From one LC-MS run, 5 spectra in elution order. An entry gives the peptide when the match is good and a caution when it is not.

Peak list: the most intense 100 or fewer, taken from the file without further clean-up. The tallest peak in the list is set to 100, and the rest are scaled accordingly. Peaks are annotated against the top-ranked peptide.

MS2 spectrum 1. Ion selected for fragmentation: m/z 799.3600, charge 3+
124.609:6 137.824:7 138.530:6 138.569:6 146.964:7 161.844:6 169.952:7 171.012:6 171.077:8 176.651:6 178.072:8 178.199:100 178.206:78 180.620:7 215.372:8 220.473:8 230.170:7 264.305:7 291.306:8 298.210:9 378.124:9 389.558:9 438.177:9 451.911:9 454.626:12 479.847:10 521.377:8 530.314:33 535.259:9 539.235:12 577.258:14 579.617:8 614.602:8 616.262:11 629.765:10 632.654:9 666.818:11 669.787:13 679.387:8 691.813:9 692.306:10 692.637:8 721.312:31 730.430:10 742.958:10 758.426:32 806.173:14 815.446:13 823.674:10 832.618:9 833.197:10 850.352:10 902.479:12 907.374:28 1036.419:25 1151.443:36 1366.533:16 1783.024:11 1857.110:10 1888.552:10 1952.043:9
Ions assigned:
- intact tag, 230.170
- b3, 530.314
- y5, 577.258
- y7, 721.312
- a5, 730.430
- b5, 758.426
- b6, 815.446
- y8, 850.352
- b7, 902.479
- y9, 907.374
- y10, 1036.419
- y11, 1151.443
- y13, 1366.533
Best match: K(+229.16)GDVEGSQSQDEGEGSGESER - 98%
Monoisotopic mass: 2395.0574 Da

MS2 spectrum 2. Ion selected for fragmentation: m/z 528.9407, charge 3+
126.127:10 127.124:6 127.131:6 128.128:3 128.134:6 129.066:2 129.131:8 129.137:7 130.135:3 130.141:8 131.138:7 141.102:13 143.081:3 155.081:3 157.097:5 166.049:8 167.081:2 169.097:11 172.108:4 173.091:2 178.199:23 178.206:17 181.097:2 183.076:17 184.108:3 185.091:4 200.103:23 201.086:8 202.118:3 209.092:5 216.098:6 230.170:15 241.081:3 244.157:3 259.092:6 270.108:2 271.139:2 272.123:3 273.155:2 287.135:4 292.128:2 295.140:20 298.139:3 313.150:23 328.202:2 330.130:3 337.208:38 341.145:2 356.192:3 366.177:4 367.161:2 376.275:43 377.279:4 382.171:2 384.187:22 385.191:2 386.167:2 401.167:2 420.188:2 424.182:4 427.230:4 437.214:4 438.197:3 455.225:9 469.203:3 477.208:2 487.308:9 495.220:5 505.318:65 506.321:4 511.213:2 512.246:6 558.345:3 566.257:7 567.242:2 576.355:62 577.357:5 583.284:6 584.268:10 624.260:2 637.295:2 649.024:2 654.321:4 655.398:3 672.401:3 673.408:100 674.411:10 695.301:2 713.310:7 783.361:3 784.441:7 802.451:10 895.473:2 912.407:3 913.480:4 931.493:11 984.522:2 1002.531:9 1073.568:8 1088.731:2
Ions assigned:
- tag reporter, 126.127
- tag reporter, 127.124
- tag reporter, 127.131
- tag reporter, 128.128
- tag reporter, 128.134
- tag reporter, 129.131
- tag reporter, 129.137
- tag reporter, 130.135
- tag reporter, 130.141
- tag reporter, 131.138
- internal-PA-CO, 141.102
- internal-AA, 143.081
- internal-PS-CO, 157.097
- internal-PS-H2O, 167.081
- internal-PA, 169.097
- a2, 172.108
- internal-AE-CO, 173.091
- b2-NH3, 183.076
- internal-PS, 185.091
- b2, 200.103
- internal-AE, 201.086
- internal-SQ, 216.098
- intact tag, 230.170
- internal-EE-H2O, 241.081
- y2-H2O²⁺, 244.157
- internal-EE, 259.092
- internal-QAA, 271.139
- internal-AAE, 272.123
- internal-SQA, 287.135
- internal-QPS-H2O, 295.140
- internal-EPA, 298.139
- internal-QPS, 313.150
- y4-H2O²⁺, 328.202
- internal-AEE, 330.130
- y4²⁺, 337.208
- a4, 356.192
- b4-H2O, 366.177
- b4-NH3, 367.161
- y1, 376.275
- y1 13C, 377.279
- b4, 384.187
- b4 13C, 385.191
- internal-AAEE, 401.167
- internal-PSQAA, 455.225
- y2-H2O, 487.308
- b5-NH3, 495.220
- y2, 505.318
- y2 13C, 506.321
- b5, 512.246
- y3-H2O, 558.345
- b6-NH3, 566.257
- y3, 576.355
- y3 13C, 577.357
- b6, 583.284
- internal-PSQAAE, 584.268
- b7-NH3, 637.295
- b7, 654.321
- y4-H2O, 655.398
- y4, 673.408
- y4 13C, 674.411
- b8, 783.361
- y5-H2O, 784.441
- y5, 802.451
- b9, 912.407
- y6-H2O, 913.480
- y6, 931.493
- y7-H2O, 984.522
- y7, 1002.531
- y8, 1073.568
Best match: AQPSQAAEEPAEK(+229.16) - 99%
Monoisotopic mass: 1583.7994 Da

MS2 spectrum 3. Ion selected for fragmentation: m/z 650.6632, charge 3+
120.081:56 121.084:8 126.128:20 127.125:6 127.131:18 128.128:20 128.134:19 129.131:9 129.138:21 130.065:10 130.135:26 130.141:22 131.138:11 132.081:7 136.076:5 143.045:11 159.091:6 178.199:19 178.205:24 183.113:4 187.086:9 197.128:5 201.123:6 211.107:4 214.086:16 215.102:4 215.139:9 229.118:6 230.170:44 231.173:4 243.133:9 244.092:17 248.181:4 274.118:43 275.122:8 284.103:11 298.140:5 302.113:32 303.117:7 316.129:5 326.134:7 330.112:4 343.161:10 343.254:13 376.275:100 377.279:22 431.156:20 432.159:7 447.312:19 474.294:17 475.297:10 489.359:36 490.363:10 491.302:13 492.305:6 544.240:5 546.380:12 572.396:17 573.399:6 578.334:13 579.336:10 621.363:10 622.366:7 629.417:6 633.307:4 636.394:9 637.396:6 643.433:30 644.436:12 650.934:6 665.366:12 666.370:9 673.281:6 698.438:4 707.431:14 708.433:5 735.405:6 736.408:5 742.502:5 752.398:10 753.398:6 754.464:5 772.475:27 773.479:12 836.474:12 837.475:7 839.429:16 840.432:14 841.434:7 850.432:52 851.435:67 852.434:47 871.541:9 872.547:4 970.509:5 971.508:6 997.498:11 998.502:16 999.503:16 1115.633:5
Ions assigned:
- tag reporter, 126.128
- tag reporter, 127.125
- tag reporter, 127.131
- tag reporter, 128.128
- tag reporter, 128.134
- tag reporter, 129.131
- tag reporter, 129.138
- tag reporter, 130.135
- tag reporter, 130.141
- tag reporter, 131.138
- imm. W, 159.091
- intact tag, 230.170
- intact tag 13C, 231.173
- a2, 274.118
- a2 13C, 275.122
- b2-H2O, 284.103
- b2, 302.113
- b2 13C, 303.117
- internal-VDQ, 343.161
- y1, 376.275
- y1 13C, 377.279
- b3, 431.156
- b3 13C, 432.159
- y2, 489.359
- y2 13C, 490.363
- b4, 544.240
- y3-CH4SO, 572.396
- y3-CH4SO 13C, 573.399
- y3, 636.394
- y3 13C, 637.396
- y4-CH4SO, 643.433
- y4-CH4SO 13C, 644.436
- b5, 673.281
- y4, 707.431
- y4 13C, 708.433
- y5-CH4SO, 772.475
- y5-CH4SO 13C, 773.479
- y5, 836.474
- y5 13C, 837.475
- y6-CH4SO, 871.541
- y6-CH4SO 13C, 872.547
Best match: DWEIEVDQVEAM(+15.99)IK(+229.16) - 99%
Monoisotopic mass: 1948.9655 Da

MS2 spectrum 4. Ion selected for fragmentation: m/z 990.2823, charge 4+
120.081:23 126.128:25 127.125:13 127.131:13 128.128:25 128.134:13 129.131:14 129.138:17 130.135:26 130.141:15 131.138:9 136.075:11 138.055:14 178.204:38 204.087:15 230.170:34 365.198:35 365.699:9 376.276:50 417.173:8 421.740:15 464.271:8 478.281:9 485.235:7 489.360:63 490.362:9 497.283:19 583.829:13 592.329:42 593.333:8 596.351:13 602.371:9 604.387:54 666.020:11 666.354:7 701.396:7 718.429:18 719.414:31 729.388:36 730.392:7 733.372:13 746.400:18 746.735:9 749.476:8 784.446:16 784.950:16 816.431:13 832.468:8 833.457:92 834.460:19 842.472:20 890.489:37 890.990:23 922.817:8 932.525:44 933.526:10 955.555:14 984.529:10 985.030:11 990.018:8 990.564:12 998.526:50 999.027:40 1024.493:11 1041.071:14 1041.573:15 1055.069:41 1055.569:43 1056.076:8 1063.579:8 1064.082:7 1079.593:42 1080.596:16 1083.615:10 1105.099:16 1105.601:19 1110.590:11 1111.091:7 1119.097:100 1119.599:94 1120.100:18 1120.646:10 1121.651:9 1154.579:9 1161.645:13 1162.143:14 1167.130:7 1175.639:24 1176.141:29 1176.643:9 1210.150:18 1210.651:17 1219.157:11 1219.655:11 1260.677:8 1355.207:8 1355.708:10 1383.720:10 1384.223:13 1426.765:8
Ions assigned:
- imm. F, 120.081
- tag reporter, 126.128
- tag reporter, 127.125
- tag reporter, 127.131
- tag reporter, 128.128
- tag reporter, 128.134
- tag reporter, 129.131
- tag reporter, 129.138
- tag reporter, 130.135
- tag reporter, 130.141
- tag reporter, 131.138
- intact tag, 230.170
- b4²⁺, 365.198
- b4²⁺ 13C, 365.699
- y1, 376.276
- b5²⁺, 421.740
- b2, 464.271
- b6²⁺, 478.281
- y2, 489.360
- y2 13C, 490.362
- b8-H2O²⁺, 583.829
- b3, 592.329
- b3 13C, 593.333
- y3, 604.387
- b15³⁺, 666.020
- b15³⁺ 13C, 666.354
- a4, 701.396
- y4, 719.414
- b4, 729.388
- b4 13C, 730.392
- b17³⁺, 746.400
- b17³⁺ 13C, 746.735
- b11²⁺, 784.446
- b11²⁺ 13C, 784.950
- y5-NH3, 816.431
- y5, 833.457
- y5 13C, 834.460
- b5, 842.472
- b13²⁺, 890.489
- b13²⁺ 13C, 890.990
- b23³⁺, 922.817
- y6, 932.525
- y6 13C, 933.526
- b6, 955.555
- b15²⁺, 998.526
- b15²⁺ 13C, 999.027
- b16²⁺, 1055.069
- b16²⁺ 13C, 1055.569
- b16²⁺ 13C2, 1056.076
- y7, 1079.593
- y7 13C, 1080.596
- b7, 1083.615
- b17-NH3²⁺, 1110.590
- b17-NH3²⁺ 13C, 1111.091
- b17²⁺, 1119.097
- b17²⁺ 13C, 1119.599
- b17²⁺ 13C2, 1120.100
- b18-NH3²⁺, 1167.130
- b18²⁺, 1175.639
- b18²⁺ 13C, 1176.141
- b18²⁺ 13C2, 1176.643
- b19-H2O²⁺, 1210.150
- b19-H2O²⁺ 13C, 1210.651
- b19²⁺, 1219.157
- b19²⁺ 13C, 1219.655
- b20-H2O²⁺, 1260.677
- b22²⁺, 1355.207
- b22²⁺ 13C, 1355.708
- b23²⁺, 1383.720
- b23²⁺ 13C, 1384.223
Best match: (+229.16)-SFQHLLQTLNRPDSELQLSTGNGLFVNN(+0.98)DLK(+229.16) - 80%; or (+229.16)-SFQHLLQTLNRPDSELQLSTGNGLFVN(+0.98)NDLK(+229.16) - 15%

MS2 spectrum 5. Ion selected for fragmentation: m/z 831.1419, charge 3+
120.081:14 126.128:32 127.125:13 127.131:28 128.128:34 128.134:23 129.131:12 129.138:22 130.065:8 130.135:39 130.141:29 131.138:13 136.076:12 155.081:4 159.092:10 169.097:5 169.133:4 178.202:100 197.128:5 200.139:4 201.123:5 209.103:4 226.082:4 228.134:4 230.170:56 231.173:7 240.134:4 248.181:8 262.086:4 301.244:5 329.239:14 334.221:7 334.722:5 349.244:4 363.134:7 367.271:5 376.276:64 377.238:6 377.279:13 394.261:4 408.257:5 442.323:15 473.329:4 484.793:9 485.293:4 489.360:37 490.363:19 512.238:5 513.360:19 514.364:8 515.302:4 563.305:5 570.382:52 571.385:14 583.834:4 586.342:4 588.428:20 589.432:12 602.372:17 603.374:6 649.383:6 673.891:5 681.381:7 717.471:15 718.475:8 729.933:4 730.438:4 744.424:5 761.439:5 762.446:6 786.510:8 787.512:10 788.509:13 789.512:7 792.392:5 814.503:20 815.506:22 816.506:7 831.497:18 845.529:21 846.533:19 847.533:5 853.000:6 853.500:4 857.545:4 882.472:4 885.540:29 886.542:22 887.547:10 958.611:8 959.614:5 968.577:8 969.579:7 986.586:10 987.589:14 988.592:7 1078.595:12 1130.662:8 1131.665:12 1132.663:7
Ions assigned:
- imm. F, 120.081
- tag reporter, 126.128
- tag reporter, 127.125
- tag reporter, 127.131
- tag reporter, 128.128
- tag reporter, 128.134
- tag reporter, 129.131
- tag reporter, 129.138
- tag reporter, 130.135
- tag reporter, 130.141
- tag reporter, 131.138
- intact tag, 230.170
- intact tag 13C, 231.173
- a1, 301.244
- b1, 329.239
- internal-TM(+15.99)N, 363.134
- y1, 376.276
- y1 13C, 377.279
- b2, 442.323
- y2, 489.360
- y2 13C, 490.363
- b3, 513.360
- b3 13C, 514.364
- b4, 570.382
- b4 13C, 571.385
- y3, 588.428
- y3 13C, 589.432
- y4, 717.471
- y4 13C, 718.475
- a6, 786.510
- a6 13C, 787.512
- y5, 788.509
- y5 13C, 789.512
- b6, 814.503
- b6 13C, 815.506
- b6 13C2, 816.506
- y6, 845.529
- y6 13C, 846.533
- y6 13C2, 847.533
- a7, 857.545
- b7, 885.540
- b7 13C, 886.542
- b7 13C2, 887.547
- y7, 958.611
- y7 13C, 959.614
- b8-H2O, 968.577
- b8-H2O 13C, 969.579
- b8, 986.586
- b8 13C, 987.589
- b8 13C2, 988.592
- y9, 1130.662
- y9 13C, 1131.665
- y9 13C2, 1132.663
Best match: (+229.16)-VLAGPFATM(+15.99)NLGDLGAEVIK(+229.16) via the M+1 peak - 99%
Monoisotopic mass: 2489.3969 Da

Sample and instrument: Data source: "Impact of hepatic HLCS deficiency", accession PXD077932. Organism: Mus musculus. Study of how liver-specific loss of the biotin ligase Hlcs, which removes all biotin-dependent carboxylation, changes the liver proteome. Livers of 24 h fasted Hlcs floxed mice injected with eGFP (control) or iCre virus were pooled in one TMT 10-plex set and fractionated into 24 fractions. Experimental condition: run type: fraction series; material: liver; genotype: Hlcs floxed; time: 24 h fasted; tmt mix: eGFP-injected control and iCre-injected Hlcs liver knockout; fraction: 11. The peptides result from digestion with trypsin. Fragmentation was carried out by HCD, with Orbitrap Fusion Lumos as the instrument.